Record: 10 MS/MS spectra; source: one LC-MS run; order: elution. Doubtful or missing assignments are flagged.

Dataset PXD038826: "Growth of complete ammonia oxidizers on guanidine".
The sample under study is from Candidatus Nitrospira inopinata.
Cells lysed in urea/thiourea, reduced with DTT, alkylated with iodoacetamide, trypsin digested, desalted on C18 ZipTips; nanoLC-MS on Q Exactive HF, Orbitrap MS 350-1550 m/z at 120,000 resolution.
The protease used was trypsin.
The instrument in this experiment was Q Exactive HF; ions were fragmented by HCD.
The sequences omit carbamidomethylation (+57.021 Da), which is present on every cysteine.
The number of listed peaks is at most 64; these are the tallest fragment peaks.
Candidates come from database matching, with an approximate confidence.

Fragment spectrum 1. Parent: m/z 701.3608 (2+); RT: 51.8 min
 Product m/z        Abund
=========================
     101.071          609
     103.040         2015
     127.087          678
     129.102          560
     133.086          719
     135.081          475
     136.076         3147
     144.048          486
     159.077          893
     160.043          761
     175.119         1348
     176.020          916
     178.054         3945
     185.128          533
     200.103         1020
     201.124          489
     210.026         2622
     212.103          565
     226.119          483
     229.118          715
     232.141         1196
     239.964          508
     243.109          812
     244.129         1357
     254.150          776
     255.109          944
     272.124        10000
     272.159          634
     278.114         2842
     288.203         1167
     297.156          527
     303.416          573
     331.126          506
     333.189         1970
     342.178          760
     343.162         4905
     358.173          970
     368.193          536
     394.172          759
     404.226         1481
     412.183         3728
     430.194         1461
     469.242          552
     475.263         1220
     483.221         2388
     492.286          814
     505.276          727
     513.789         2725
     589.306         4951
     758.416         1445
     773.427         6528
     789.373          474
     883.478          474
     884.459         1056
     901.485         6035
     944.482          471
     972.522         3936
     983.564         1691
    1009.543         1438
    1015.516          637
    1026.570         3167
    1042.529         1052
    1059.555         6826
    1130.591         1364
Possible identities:
#1 [Carbamyl]-DLASAQAINAATGR (prob. 90%)
Calculated monoisotopic mass: 1400.7008 Da | Cleavages seen: 11 of 13
Assigned peaks:
- 272.124: b2
- 1059.555: y11
- 773.427: y8
- 901.485: y9
- 589.306: y6
- 343.162: b3
- 972.522: y10
- 412.183: b4-H2O
- 483.221: b5-H2O
- 333.189: y3
- 404.226: y4
- 430.194: b4
- 1130.591: y12
- 244.129: a2
- 175.119: y1
- 475.263: y5
- 232.141: y2
- 884.459: y9-NH3
- 1042.529: y11-NH3
- 200.103: internal AQ
- 358.173: internal ASAQ
- 159.077: internal AS
- 254.150: internal LAS-H2O
- 272.159: internal LAS
- 101.071: imm. Q
- 185.128: internal LA
- 883.478: y9-H2O

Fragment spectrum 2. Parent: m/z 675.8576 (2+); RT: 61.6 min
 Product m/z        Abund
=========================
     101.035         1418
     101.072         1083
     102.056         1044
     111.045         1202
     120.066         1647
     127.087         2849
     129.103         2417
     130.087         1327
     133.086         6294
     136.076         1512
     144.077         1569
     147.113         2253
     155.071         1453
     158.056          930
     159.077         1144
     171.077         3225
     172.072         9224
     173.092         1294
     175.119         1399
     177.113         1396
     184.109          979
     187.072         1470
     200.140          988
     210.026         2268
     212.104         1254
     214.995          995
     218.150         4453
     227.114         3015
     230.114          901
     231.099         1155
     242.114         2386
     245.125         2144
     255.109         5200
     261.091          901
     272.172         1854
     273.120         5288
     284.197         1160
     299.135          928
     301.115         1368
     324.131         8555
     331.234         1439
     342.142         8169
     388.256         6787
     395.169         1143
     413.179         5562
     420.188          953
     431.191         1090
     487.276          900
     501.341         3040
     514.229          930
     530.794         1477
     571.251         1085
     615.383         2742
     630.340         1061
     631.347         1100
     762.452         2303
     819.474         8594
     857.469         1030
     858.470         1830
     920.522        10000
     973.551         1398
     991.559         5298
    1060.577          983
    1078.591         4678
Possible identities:
#1 [Carbamyl]-GATSATGFNIGLAK (prob. 90%)
Calculated monoisotopic mass: 1349.6939 Da | Cleavages seen: 13 of 13
Assigned peaks:
- 920.522: y9
- 172.072: b2
- 819.474: y8
- 342.142: b4-H2O
- 388.256: y4
- 413.179: b5-H2O
- 991.559: y10
- 273.120: b3
- 255.109: b3-H2O
- 1078.591: y11
- 218.150: y2
- 501.341: y5
- 615.383: y6
- 129.103: y1-H2O
- 762.452: y7
- 147.113: y1
- 245.125: a3
- 144.077: a2
- 530.794: y11-H2O 2+
- 331.234: y3
- 101.035: b1
- 973.551: y10-H2O
- 130.087: y1-NH3
- 173.092: internal AT
- 212.104: internal ATG-H2O
- 284.197: internal IGL
- 159.077: internal SA
- 431.191: b5
- 571.251: b7-H2O
- 200.140: y2-H2O
- 1060.577: y11-H2O
- 420.188: internal TGFN
- 514.229: b6-H2O
- 230.114: internal ATG
- 487.276: y10-H2O 2+

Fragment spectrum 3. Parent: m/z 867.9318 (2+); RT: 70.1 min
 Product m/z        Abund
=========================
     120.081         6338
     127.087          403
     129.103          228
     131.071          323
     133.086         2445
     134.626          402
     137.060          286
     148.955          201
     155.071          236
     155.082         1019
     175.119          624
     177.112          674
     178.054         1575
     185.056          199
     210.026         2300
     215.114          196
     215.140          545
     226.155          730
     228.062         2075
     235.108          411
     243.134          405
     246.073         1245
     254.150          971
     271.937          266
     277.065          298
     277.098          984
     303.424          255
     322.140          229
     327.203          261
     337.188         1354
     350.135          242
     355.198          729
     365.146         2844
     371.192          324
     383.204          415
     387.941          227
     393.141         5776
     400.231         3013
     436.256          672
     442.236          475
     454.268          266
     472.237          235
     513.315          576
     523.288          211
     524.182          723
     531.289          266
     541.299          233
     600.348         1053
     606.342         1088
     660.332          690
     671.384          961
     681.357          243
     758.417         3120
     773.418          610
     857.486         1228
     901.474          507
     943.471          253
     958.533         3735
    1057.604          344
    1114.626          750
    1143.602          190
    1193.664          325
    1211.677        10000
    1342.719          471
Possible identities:
#1 [Carbamyl]-SDFMPGVTVSASLPAGR (prob. 90%)
Calculated monoisotopic mass: 1733.8407 Da | Cleavages seen: 13 of 16
Assigned peaks:
- 1211.677: y13
- 120.081: imm. F
- 393.141: b3
- 958.533: y10
- 758.417: y8
- 400.231: y4
- 365.146: a3
- 228.062: b2-H2O
- 246.073: b2
- 857.486: y9
- 606.342: y13 2+
- 600.348: y6
- 155.082: internal PG
- 254.150: internal PGV
- 671.384: y7
- 1114.626: y12
- 355.198: internal PGVT
- 524.182: b4
- 175.119: y1
- 513.315: y5
- 1342.719: y14
- 383.204: y4-NH3
- 127.087: internal PG-CO
- 1057.604: y11
- 1193.664: y13-H2O
- 454.268: internal PGVTV
- 541.299: internal PGVTVS
- 215.114: y2-NH3

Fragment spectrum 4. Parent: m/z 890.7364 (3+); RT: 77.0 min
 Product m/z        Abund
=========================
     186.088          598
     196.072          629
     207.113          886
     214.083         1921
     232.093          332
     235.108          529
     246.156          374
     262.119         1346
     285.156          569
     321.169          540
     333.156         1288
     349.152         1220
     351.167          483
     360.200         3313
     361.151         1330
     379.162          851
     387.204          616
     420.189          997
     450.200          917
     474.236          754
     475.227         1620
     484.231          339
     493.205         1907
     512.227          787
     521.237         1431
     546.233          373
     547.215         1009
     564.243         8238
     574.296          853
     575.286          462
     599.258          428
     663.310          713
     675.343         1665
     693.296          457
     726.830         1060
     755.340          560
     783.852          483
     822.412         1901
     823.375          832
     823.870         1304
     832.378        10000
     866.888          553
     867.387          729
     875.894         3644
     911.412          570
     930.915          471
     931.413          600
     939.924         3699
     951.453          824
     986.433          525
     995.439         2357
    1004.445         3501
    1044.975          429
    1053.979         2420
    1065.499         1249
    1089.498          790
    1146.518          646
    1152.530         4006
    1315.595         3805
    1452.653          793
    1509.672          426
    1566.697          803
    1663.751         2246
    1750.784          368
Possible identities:
#1 [Carbamyl]-TSFNAVEGASPGGHYSNEFTVDNAR (prob. 85%)
Calculated monoisotopic mass: 2669.1742 Da | Cleavages seen: 22 of 24
Assigned peaks:
- 832.378: y15 2+
- 564.243: b5
- 1152.530: y10
- 1315.595: y11
- 939.924: y18 2+
- 875.894: y16 2+
- 1004.445: y19 2+
- 360.200: y3
- 1053.979: y20 2+
- 995.439: y19-H2O 2+
- 1663.751: y15
- 214.083: b2-H2O
- 493.205: b4
- 822.412: y7
- 675.343: y6
- 475.227: y4
- 262.119: internal FN
- 361.151: b3-H2O
- 823.870: y15-NH3 2+
- 333.156: internal FNA
- 1065.499: y9
- 349.152: internal SFN
- 726.830: y12 2+
- 547.215: b5-NH3
- 420.189: internal SFNA
- 207.113: internal SF-CO
- 574.296: y5
- 379.162: b3
- 823.375: y15-H2O 2+
- 951.453: y8
- 1566.697: y14
- 1452.653: y12
- 1089.498: y21 2+
- 512.227: internal PGGHY
- 867.387: y16-NH3 2+
- 663.310: b6
- 1146.518: y22 2+
- 931.413: y18-NH3 2+
- 186.088: internal NA
- 911.412: y17 2+
- 285.156: internal NAV
- 755.340: y13 2+
- 866.888: y16-H2O 2+
- 235.108: internal SF
- 351.167: a3
- 783.852: y14 2+
- 930.915: y18-H2O 2+
- 1044.975: y20-H2O 2+
- 599.258: internal PGGHYS
- 1509.672: y13
- 246.156: y2
- 546.233: b5-H2O
- 1750.784: y16
- 232.093: b2

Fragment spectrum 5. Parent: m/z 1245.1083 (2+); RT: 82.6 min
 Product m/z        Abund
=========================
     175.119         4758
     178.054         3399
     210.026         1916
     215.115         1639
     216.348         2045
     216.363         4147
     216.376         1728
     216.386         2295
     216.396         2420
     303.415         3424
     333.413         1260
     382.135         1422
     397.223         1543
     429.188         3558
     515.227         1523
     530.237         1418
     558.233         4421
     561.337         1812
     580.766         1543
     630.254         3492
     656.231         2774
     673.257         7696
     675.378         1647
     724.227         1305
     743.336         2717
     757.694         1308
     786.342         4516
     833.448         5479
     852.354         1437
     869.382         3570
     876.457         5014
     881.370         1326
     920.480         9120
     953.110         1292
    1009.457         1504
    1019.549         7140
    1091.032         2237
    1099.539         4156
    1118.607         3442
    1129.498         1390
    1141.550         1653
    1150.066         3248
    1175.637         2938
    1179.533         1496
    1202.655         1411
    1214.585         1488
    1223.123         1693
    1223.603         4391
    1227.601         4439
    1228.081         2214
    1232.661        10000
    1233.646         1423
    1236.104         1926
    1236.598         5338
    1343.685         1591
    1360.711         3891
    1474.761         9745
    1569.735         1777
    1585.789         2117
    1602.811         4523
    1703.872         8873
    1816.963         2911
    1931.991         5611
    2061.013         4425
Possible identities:
#1 [Carbamyl]-FTHEDLTQNQGGVVSGTNSSVLR (prob. 90%)
Calculated monoisotopic mass: 2488.1942 Da | Cleavages seen: 18 of 22
Assigned peaks:
- 1232.661: y13
- 1474.761: y15
- 920.480: y9
- 1703.872: y17
- 673.257: b5
- 1019.549: y10
- 1931.991: y19
- 833.448: y8
- 1236.598: p-NH3 2+
- 175.119: y1
- 1602.811: y16
- 786.342: b6
- 2061.013: y20
- 558.233: b4
- 1099.539: y21 2+
- 1360.711: y14
- 869.382: b7-H2O
- 429.188: b3
- 1118.607: y11
- 1150.066: y22 2+
- 1175.637: y12
- 1816.963: y18
- 1091.032: y21-NH3 2+
- 1585.789: y16-NH3
- 1236.104: p-H2O 2+
- 561.337: y5
- 1569.735: b14
- 1141.550: y22-NH3 2+
- 675.378: y6
- 1343.685: y14-NH3
- 382.135: internal HED
- 530.237: a4
- 1129.498: b9

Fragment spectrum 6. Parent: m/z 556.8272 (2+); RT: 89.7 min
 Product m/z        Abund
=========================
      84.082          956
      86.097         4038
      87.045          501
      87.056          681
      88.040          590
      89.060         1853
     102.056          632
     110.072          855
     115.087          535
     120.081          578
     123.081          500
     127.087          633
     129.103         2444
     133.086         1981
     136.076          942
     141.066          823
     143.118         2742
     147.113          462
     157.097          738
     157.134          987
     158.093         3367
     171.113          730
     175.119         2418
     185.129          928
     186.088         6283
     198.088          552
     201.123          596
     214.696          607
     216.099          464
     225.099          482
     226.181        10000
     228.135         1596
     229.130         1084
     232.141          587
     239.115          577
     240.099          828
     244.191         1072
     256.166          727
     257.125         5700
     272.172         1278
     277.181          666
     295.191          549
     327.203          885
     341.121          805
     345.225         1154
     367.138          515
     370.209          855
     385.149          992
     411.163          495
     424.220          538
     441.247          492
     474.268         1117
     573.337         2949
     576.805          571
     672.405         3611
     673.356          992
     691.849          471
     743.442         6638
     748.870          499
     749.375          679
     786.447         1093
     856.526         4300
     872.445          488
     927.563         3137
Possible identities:
#1 [Carbamyl]-LAVLSKGEPR (prob. 55%)
Assigned peaks:
- 86.097: imm. L/I
- 158.093: y1-NH3
- 129.103: a1
- 175.119: y1
- 228.135: b2
- 272.172: y2
- 786.447: y7
- 84.082: imm. K-NH3
- 327.203: b3
- 157.097: b1
- 102.056: imm. E

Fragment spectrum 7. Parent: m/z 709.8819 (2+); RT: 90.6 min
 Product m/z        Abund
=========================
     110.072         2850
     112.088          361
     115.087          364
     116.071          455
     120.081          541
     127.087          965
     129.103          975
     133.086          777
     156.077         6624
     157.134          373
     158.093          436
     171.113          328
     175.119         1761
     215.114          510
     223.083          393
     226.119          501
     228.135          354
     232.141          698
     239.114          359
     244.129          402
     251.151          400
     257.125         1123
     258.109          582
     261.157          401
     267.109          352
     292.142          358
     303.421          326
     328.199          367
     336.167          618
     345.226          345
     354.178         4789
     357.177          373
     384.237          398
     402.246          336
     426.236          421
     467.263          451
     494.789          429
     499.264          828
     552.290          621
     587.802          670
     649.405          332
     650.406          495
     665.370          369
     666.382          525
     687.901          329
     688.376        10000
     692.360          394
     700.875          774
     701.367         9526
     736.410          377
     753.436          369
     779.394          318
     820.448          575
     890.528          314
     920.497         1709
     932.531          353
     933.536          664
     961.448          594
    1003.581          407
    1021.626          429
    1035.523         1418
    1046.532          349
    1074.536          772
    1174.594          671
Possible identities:
#1 [Carbamyl]-AIRDGGGFGSIIGR (prob. 80%)
Assigned peaks:
- 701.367: p-NH3 2+
- 175.119: y1
- 920.497: y10
- 1035.523: y11
- 499.264: b4
- 700.875: p-H2O 2+
- 1074.536: b11
- 232.141: y2
- 1174.594: y12-NH3
- 587.802: y12-NH3 2+
- 961.448: b10
- 120.081: imm. F
- 215.114: y2-NH3
- 158.093: y1-NH3
- 384.237: b3
- 328.199: y3-NH3
- 112.088: imm. R-NH3
- 228.135: b2
- 345.226: y3

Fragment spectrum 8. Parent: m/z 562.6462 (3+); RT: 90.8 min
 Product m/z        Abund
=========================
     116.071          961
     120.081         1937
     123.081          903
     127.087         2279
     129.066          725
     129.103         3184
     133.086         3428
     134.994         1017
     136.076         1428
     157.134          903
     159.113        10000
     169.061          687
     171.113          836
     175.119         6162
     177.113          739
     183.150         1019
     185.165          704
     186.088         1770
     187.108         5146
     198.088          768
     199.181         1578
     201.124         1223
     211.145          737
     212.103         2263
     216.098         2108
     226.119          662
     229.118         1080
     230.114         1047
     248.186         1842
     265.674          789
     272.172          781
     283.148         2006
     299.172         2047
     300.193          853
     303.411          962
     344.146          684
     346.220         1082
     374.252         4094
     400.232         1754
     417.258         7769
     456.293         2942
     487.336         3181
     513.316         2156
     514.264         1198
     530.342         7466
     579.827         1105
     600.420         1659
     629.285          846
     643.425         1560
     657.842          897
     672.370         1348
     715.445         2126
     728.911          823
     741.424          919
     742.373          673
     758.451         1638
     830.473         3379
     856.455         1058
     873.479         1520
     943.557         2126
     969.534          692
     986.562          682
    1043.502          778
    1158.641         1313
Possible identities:
#1 SVLGQSQLDDLLAK[Carbamyl]R (prob. 85%)
#2 [Carbamyl]-SVLGQSQLDDLLAKR (prob. 5%)
Positional isomers that this scan does not fully resolve.
Calculated monoisotopic mass: 1684.9108 Da | Cleavages seen: 10 of 14
Assigned peaks under the best match:
- 159.113: a2
- 417.258: y3
- 530.342: y4
- 175.119: y1
- 187.108: b2
- 513.316: y4-NH3
- 216.098: internal QS
- 299.172: internal LGQ
- 186.088: internal GQ
- 400.232: y3-NH3
- 758.451: y6
- 643.425: y5
- 873.479: y7
- 201.124: internal LD-CO
- 346.220: y2
- 229.118: internal LD
- 856.455: y7-NH3
- 741.424: y6-NH3
- 300.193: b3
- 171.113: internal LG
- 265.674: y4 2+
- 1043.502: b10
- 198.088: internal QS-H2O
- 969.534: y8-NH3
- 344.146: internal LDD
- 986.562: y8

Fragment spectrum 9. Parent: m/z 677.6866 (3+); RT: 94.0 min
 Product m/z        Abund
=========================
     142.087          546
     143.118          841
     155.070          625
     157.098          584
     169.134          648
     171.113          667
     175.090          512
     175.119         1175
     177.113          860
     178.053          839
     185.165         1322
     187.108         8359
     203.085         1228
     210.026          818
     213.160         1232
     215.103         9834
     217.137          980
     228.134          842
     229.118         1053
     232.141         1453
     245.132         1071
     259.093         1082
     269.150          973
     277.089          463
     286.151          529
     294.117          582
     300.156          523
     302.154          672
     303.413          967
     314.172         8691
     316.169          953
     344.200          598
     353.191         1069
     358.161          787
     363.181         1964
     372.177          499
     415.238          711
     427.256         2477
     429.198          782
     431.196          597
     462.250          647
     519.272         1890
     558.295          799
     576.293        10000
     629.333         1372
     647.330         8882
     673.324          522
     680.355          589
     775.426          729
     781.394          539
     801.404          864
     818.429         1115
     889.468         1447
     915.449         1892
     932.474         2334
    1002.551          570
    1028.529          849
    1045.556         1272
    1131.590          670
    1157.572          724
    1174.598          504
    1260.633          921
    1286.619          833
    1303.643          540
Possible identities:
#1 DVVLMAVEEINK[Carbamyl]AGGVMGR (prob. 90%)
Calculated monoisotopic mass: 2030.0289 Da | Cleavages seen: 17 of 18
Assigned peaks:
- 576.293: y6
- 215.103: b2
- 647.330: y7
- 314.172: b3
- 187.108: a2
- 427.256: b4
- 932.474: y9
- 363.181: y3
- 915.449: y9-NH3
- 519.272: y5
- 232.141: y2
- 629.333: b6
- 185.165: internal VL-CO
- 1045.556: y10
- 213.160: internal VL
- 203.085: internal MA
- 175.119: y1
- 818.429: y8
- 259.093: internal EE
- 245.132: internal LM
- 229.118: internal VE
- 217.137: internal LM-CO
- 316.169: internal LMA
- 801.404: y8-NH3
- 1028.529: y10-NH3
- 228.134: internal IN
- 143.118: internal AV-CO
- 1286.619: y12-NH3
- 558.295: b5
- 358.161: internal VEE
- 429.198: internal AVEE
- 1157.572: y11-NH3
- 415.238: internal VLMA
- 302.154: internal MAV
- 171.113: internal AV
- 462.250: y4
- 344.200: internal VLM
- 431.196: internal MAVE
- 157.098: internal GV
- 1303.643: y12
- 286.151: internal NK[Carbamyl]
- 300.156: internal AVE
- 175.090: internal MA-CO
- 1174.598: y11
- 372.177: internal EEI

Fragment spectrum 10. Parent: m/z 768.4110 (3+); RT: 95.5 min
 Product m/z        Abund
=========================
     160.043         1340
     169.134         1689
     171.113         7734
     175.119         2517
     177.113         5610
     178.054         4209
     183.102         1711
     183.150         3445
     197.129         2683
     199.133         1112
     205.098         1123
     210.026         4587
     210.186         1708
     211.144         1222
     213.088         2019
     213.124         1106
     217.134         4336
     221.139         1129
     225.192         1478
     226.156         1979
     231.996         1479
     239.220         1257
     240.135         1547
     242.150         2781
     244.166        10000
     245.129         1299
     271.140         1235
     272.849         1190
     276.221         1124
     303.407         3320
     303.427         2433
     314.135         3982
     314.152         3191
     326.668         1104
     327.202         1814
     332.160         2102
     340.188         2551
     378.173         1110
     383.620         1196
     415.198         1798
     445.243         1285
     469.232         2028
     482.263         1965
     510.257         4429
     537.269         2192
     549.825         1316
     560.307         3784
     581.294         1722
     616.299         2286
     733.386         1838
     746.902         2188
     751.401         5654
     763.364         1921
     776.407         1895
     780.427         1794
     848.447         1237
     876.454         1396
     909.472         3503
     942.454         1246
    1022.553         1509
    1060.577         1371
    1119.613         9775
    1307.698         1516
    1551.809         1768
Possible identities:
#1 VAAPDTPVPFSTPLEEFFLPK at M+1 (prob. 99%)
Calculated monoisotopic mass: 2301.1933 Da | Cleavages seen: 10 of 20
Assigned peaks:
- 244.166: y2
- 1119.613: y9
- 171.113: b2
- 751.401: b8
- 510.257: internal PDTPV
- 314.135: internal PDT
- 560.307: y9 2+
- 909.472: y7
- 314.152: internal PFS-H2O
- 242.150: b3
- 340.188: internal PLE
- 616.299: internal PLEEF
- 537.269: b6-H2O
- 332.160: internal PFS
- 469.232: internal PLEE
- 226.156: y2-H2O
- 763.364: internal PLEEFF
- 776.407: y13 2+
- 733.386: b8-H2O
- 780.427: y6
- 1551.809: y13
- 240.135: internal AAP
- 1307.698: y11
- 1022.553: y8
- 848.447: b9